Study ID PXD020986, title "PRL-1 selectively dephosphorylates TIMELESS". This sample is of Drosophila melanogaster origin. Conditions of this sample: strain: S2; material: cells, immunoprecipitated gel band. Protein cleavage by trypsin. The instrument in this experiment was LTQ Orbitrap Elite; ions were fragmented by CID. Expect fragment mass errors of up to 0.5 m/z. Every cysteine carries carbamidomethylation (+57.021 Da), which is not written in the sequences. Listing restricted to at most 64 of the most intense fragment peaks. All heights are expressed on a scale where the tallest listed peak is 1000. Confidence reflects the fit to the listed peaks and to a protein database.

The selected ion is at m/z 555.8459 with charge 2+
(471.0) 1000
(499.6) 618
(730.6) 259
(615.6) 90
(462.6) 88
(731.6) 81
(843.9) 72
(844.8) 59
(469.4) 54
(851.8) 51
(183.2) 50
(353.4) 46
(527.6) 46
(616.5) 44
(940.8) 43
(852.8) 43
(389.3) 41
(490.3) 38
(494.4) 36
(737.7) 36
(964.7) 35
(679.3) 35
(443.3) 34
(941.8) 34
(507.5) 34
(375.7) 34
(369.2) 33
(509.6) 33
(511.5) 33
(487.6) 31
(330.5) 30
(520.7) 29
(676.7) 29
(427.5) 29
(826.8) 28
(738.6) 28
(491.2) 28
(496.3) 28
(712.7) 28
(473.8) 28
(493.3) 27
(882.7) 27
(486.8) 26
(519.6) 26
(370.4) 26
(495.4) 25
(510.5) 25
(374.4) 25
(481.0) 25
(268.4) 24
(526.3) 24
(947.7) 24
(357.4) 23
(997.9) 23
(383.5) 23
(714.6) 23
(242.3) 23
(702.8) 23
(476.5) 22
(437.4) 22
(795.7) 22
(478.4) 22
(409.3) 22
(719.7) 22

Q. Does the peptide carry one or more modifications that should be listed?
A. No reportable modification.

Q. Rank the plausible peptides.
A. {"LGPLDKLNLK": "firm, 99%"}

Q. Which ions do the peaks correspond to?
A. b3 at 268.4; a4 at 353.4; y3 at 374.4; y8++ at 471.0; b5-H2O at 478.4; y4 at 487.6; b5 at 496.3; y9++ at 499.6; y5 at 615.6; y5 13C at 616.5; y6-H2O at 712.7; b7-H2O at 719.7; y6 at 730.6; y6 13C at 731.6; b7 at 737.7; y7 at 843.9; b8 at 851.8; y8 at 940.8; b9-NH3 at 947.7; b9 at 964.7; y9 at 997.9

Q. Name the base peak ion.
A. It is y8++ at m/z 471.0: the last 8 residues (PLDKLNLK), charge 2+.

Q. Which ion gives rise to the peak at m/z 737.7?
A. That's b7 at m/z 737.7, in other words the first 7 residues (LGPLDKL), charge 1+.

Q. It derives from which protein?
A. Protein timeless (tim, P49021), residues 1108 to 1117.